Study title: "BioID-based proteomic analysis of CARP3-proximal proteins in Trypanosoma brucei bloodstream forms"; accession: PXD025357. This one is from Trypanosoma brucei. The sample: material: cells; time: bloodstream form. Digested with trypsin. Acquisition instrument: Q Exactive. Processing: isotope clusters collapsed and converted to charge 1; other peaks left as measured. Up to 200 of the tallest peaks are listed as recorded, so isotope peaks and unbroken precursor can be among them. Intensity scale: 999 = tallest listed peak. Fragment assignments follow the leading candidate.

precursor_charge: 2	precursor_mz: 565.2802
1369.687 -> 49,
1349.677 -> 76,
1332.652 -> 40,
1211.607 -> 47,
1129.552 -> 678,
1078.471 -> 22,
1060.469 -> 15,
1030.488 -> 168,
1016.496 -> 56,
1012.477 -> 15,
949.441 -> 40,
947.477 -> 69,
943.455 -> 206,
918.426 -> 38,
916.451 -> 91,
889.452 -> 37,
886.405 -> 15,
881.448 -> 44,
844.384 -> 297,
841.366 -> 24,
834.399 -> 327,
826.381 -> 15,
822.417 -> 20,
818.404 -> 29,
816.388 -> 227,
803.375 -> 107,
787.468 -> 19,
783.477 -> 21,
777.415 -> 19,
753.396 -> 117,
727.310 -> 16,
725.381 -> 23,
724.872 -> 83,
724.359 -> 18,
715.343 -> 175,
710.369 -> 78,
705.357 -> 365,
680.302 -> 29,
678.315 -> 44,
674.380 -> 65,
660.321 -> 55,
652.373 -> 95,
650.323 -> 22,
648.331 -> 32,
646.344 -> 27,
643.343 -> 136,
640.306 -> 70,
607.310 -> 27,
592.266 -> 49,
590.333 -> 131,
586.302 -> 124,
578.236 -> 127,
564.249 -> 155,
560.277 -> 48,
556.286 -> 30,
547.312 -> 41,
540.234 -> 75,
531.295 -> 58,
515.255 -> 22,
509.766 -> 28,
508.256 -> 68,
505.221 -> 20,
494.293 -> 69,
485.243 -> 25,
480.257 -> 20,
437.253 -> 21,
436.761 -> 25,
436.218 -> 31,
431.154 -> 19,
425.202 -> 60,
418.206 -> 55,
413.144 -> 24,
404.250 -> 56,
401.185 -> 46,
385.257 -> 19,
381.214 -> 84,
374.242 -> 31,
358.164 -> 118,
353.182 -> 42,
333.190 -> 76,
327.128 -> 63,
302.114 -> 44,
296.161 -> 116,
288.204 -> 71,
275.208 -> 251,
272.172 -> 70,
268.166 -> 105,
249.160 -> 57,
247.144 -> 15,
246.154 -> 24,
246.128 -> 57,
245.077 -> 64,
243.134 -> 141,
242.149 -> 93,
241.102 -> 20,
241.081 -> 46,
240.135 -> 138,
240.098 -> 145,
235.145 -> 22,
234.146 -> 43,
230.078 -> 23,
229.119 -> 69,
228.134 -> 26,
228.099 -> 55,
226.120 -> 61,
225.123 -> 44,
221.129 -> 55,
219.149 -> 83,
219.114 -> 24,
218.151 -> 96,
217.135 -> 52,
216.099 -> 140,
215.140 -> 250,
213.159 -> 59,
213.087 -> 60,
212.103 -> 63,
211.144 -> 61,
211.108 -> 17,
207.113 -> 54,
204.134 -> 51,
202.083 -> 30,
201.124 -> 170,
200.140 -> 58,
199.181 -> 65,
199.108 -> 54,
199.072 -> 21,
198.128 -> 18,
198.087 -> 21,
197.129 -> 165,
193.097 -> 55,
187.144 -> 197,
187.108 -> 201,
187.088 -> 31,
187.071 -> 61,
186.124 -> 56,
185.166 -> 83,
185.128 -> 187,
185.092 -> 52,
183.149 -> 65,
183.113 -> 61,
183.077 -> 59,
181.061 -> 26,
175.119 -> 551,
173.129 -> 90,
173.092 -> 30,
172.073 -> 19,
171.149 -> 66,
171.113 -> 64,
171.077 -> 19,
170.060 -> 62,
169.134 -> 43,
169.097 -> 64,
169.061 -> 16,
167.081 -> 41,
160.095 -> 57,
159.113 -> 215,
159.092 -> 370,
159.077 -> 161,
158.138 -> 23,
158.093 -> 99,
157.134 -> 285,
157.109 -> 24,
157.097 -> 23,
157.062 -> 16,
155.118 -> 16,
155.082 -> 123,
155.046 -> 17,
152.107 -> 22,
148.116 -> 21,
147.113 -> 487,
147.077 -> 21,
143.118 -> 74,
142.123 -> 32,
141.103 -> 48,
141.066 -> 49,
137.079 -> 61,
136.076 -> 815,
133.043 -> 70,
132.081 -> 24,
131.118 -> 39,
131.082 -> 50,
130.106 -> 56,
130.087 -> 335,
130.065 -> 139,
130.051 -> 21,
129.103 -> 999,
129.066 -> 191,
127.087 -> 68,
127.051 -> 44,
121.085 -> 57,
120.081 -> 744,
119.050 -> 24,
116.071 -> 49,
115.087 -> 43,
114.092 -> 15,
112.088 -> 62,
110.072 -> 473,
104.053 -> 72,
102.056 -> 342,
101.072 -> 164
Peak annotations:
147.11 y1 +K
275.21 y2 +K
404.25 y3 +E
590.33 y4 +W
705.36 y5 +D
353.18 y5²⁺
834.40 y6 +E
947.48 y7 +L
509.77 y8²⁺ +A
183.08 b2 +[Gln->pyro-Glu]-QA
296.16 b3 +L
425.20 b4 +E
540.23 b5 +D
129.10 y1-H2O
130.09 y1-NH3
816.39 y6-H2O
155.08 a2
268.17 a3
1129.55 precursor
358.16 int(LED)
413.14 int(EDW-H2O)
431.15 int(EDW)
101.07 immonium Q
102.06 immonium E
159.09 immonium W
148.12 y1 M+1
160.10 immonium W M+1
Possible sequences:
  [Gln->pyro-Glu]-QALEDWEKK: very high, 99%
Elemental formula: C51H76N12O17
Calculated mass: 1128.5451 Da
Mass error: +0.6 ppm
Backbone bonds with an ion: 8 of 8
From protein: 65 kDa invariant surface glycoprotein, putative (Tb05.30H13.530, Q57VC0)
Location: 212-220
Neutral mass: 1128.546 Da